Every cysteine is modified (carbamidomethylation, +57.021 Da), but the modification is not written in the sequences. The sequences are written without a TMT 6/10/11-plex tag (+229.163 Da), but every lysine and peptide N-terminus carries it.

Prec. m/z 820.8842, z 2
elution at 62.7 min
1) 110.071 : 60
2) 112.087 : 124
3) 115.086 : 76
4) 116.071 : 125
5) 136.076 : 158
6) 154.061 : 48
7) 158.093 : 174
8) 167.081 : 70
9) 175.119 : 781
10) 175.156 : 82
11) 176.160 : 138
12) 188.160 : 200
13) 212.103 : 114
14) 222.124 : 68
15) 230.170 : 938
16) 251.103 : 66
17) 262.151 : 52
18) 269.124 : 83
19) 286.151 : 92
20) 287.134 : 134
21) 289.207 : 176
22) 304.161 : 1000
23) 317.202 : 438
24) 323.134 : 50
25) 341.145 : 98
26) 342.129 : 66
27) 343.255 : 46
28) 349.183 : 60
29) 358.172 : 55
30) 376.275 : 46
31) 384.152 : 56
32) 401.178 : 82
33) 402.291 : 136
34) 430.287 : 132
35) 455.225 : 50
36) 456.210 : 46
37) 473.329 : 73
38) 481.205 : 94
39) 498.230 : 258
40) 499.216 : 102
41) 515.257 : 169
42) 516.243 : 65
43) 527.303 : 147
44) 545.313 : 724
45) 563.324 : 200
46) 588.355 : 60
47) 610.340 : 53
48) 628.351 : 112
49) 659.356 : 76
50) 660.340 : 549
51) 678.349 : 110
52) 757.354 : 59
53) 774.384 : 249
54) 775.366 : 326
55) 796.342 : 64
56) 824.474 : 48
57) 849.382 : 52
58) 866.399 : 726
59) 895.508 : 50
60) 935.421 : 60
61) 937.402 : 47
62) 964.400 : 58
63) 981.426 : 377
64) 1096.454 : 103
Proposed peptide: SLDN(deam)N(deam)YSTPNER
Match confidence: 0.90
Alternative assignments: SLDN(deam)NYSTPN(deam)ER, probability 0.10
The fragments leave the site open.
PTMs: deamidation on N4 and deamidation on N5 | Molecular formula: C65[13C]4H106N17[15N]O28 | Theoretical neutral mass: 1639.7528 Da | Mass error: +0.6 ppm | Share of listed intensity explained: 74% | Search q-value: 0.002 | Protein match: Catenin delta-1 (CTNND1, O60716) | Observed mass: 1639.754 Da
Annotated peaks for the leading candidate:
imm R-NH3 112.087
imm Y 136.076
y1-NH3 158.093
y1 175.119
PN internal 212.103
cleaved tag 230.170
YS internal 251.103
y2-H2O 286.151
y2-NH3 287.134
a1 289.207
y2 304.161
b1 317.202
PNE-H2O internal 323.134
PNE internal 341.145
y3-NH3 401.178
a2 402.291
b2 430.287
y4-NH3 498.230
y4 515.257
b3-H2O 527.303
b3 545.313
b4 660.340
b5-H2O 757.354
b5 775.366
y7 866.399
y8-NH3 964.400
y8 981.426
y9 1096.454

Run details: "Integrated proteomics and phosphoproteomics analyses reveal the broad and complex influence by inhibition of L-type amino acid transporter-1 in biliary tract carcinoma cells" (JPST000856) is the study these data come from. Sample source (organism): Homo sapiens. Sample conditions: strain: KKU-213; material: biliary tract cancer cells; extract: whole proteome. Protease used: trypsin. The measurements were made on Q Exactive.